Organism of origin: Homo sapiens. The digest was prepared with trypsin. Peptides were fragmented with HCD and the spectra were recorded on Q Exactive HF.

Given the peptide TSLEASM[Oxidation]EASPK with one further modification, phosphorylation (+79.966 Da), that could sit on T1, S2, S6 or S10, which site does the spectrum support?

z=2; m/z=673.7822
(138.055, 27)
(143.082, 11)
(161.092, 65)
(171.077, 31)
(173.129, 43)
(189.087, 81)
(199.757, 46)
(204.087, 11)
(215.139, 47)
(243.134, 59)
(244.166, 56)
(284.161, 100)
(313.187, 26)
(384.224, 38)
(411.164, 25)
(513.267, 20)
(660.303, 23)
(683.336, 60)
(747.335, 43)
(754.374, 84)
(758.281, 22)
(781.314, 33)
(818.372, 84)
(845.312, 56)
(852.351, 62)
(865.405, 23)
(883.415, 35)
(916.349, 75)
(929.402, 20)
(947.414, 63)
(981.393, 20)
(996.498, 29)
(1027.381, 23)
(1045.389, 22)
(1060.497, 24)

Result: site S10, TSLEASM[Oxidation]EAS[Phospho]PK. It is S10, and not S6, that fits y3 at 411.164 and y6 at 758.281. Ion(s) b2 at 189.087, y7 at 845.312 and y8 at 916.349: match for S10, no match for S2. S10 fits b2 at 189.087, y7 at 845.312 and y8 at 916.349; the alternative, T1, fails to.

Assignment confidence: firm
Peak labels: {"161.092": "a2", "171.077": "b2-H2O", "189.087": "b2", "215.139": "LE-CO internal", "243.134": "LE internal", "244.166": "y2", "284.161": "b3-H2O", "313.187": "y3-H3PO4", "384.224": "y4-H3PO4", "411.164": "y3", "513.267": "y5-H3PO4", "660.303": "y6-H3PO4", "747.335": "y7-H3PO4", "758.281": "y6", "781.314": "y7-CH4SO", "818.372": "y8-H3PO4", "845.312": "y7", "852.351": "y8-CH4SO", "916.349": "y8", "947.414": "y9-H3PO4", "981.393": "y9-CH4SO", "1027.381": "y9-H2O", "1045.389": "y9", "1060.497": "y10-H3PO4"}